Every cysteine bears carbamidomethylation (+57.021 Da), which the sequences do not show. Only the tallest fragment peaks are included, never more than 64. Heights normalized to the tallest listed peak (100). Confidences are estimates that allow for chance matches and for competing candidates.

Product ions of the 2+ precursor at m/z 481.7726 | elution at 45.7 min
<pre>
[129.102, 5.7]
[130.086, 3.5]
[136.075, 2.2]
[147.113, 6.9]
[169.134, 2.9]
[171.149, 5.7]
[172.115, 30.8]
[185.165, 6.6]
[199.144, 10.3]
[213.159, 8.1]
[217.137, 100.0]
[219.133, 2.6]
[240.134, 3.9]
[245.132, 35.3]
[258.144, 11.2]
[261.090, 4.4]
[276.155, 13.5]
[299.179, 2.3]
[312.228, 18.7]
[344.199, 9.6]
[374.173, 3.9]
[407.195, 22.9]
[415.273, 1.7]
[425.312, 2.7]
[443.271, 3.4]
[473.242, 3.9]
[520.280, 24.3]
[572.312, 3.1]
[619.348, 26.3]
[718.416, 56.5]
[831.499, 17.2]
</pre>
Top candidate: MLVVLMEK (near certain)
Mods: none; Elemental formula: C43H79N9O11S2; Theoretical neutral mass: 961.5340 Da; Precursor mass error: -3.5 ppm; Neutral mass: 961.531 Da; Stretches of unproven order: none
Matched peaks:
<pre>
[129.102, 5.7] y1-H2O
[130.086, 3.5] y1-NH3
[136.075, 2.2] ?
[147.113, 6.9] y1
[169.134, 2.9] ?
[171.149, 5.7] internal-VV-CO
[172.115, 30.8] ?
[185.165, 6.6] internal-LV-CO
[199.144, 10.3] internal-VV
[213.159, 8.1] internal-LV
[217.137, 100.0] a2
[219.133, 2.6] ?
[240.134, 3.9] ?
[245.132, 35.3] b2
[258.144, 11.2] y2-H2O
[261.090, 4.4] internal-ME
[276.155, 13.5] y2
[299.179, 2.3] ?
[312.228, 18.7] internal-LVV
[344.199, 9.6] b3
[374.173, 3.9] internal-LME
[407.195, 22.9] y3
[415.273, 1.7] a4
[425.312, 2.7] internal-LVVL
[443.271, 3.4] b4
[473.242, 3.9] internal-VLME
[520.280, 24.3] y4
[572.312, 3.1] ?
[619.348, 26.3] y5
[718.416, 56.5] y6
[831.499, 17.2] y7
</pre>

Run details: The sample was taken from Homo sapiens. Fragmentation type: HCD.